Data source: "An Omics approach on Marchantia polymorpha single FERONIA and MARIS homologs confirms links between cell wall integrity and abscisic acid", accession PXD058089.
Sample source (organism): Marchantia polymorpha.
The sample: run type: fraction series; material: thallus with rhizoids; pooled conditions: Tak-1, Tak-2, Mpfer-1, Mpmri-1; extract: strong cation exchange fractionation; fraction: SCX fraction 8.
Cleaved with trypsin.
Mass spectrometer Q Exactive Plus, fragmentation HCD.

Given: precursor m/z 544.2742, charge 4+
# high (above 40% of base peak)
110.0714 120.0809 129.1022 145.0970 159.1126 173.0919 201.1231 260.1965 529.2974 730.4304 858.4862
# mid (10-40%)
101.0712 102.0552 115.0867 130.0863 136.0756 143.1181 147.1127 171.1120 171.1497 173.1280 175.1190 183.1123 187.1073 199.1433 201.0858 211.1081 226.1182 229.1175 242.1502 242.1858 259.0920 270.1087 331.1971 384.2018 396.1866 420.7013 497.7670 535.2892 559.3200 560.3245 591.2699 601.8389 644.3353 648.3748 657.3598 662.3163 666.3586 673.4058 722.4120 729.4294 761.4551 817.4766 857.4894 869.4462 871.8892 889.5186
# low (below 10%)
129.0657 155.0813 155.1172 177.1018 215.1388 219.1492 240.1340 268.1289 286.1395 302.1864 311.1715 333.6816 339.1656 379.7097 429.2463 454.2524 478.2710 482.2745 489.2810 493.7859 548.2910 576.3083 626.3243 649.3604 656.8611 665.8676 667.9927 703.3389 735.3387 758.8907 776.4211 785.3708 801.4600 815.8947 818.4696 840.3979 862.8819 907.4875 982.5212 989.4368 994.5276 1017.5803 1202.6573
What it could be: {"TAEELKEDYTSGALHPGDLK": "very likely, 90%"}
Precursor error: +6.3 ppm
Bonds covered: 8 of 19
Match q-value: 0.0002
Organism: Marchantia polymorpha
Measured neutral mass: 2173.068 Da
Stretches of unproven order: T1-A2, E3-Y9, G12-L14, P16-D18
Fragment matches:
y1	147.11
y2	260.20
y5	529.30
y6	666.36
y6++	333.68
y9	907.49
y9++	454.25
y10	994.53
y10++	497.77
y11++	548.29
y18+++	667.99
b2	173.09
y1-H2O	129.10
y1-NH3	130.09
y2-H2O	242.19
b2-H2O	155.08
a2	145.10
int(GAL)	242.15
int(PGD)	270.11
int(GDL)	286.14
imm. E	102.06
imm. H	110.07
imm. Y	136.08